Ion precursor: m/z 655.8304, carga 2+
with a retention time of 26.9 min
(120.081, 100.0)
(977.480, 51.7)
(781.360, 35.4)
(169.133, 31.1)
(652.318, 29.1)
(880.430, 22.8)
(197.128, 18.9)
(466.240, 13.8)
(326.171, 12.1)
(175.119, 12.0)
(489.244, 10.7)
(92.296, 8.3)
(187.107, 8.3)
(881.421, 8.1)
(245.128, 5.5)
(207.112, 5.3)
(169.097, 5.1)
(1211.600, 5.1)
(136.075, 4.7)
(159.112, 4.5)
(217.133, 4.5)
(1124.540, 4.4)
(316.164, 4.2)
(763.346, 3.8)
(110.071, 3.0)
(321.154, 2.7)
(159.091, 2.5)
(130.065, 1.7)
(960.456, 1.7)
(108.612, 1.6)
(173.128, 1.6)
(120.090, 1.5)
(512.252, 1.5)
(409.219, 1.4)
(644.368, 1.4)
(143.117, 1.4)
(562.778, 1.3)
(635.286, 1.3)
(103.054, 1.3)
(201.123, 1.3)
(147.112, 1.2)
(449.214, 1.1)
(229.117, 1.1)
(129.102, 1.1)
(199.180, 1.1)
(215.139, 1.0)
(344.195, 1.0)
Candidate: VSFPVEWGAYR [almost certain]
Molecular formula: C63H87N15O16
Explained intensity: 90%
Backbone bonds with an ion: 8 of 10
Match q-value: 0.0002
Precursor neutral mass: 1309.646 Da
Order not fixed by the main ion series: V1-S2, A9-Y10
Peaks accounted for: immonium F = 120.081 | immonium Y = 136.075 | immonium W = 159.091 | a2 = 159.112 | b2-H2O = 169.097 | PV-CO internal = 169.133 | y1 = 175.119 | b2 = 187.107 | PV internal = 197.128 | VE-CO internal = 201.123 | FP-CO internal = 217.133 | VE internal = 229.117 | FP internal = 245.128 | b3-H2O = 316.164 | y2-NH3 = 321.154 | PVE internal = 326.171 | FPV internal = 344.195 | y3 = 409.219 | y4-NH3 = 449.214 | y4 = 466.240 | y8++ = 489.244 | PVEW internal = 512.252 | y9++ = 562.778 | y5-NH3 = 635.286 | y5 = 652.318 | y6-H2O = 763.346 | y6 = 781.360 | y7 = 880.430 | y8-NH3 = 960.456 | y8 = 977.480 | y9 = 1124.540

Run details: Three runs acquired in data-dependent mode are present. Digestion was done with trypsin. Fragmentation | HCD.